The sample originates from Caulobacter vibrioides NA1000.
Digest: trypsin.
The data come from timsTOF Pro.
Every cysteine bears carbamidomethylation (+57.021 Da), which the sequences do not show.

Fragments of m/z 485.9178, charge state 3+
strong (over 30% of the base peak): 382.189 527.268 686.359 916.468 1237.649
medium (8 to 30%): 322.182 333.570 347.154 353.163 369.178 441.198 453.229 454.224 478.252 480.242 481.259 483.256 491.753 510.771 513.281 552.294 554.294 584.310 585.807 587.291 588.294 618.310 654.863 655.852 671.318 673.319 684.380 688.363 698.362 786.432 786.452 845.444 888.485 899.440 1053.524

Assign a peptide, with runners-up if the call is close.
AFRPDVVMHLAAE
Confidence: near certain, 99%

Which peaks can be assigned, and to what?
382.189 MHL internal; 453.229 MHLA internal; 480.242 parent-NH3(3+); 481.259 VMHL internal; 527.268 b9(2+); 587.291 b5; 671.318 y6; 686.359 b6; 899.440 b8-NH3; 916.468 b8; 1053.524 b9; 1237.649 b11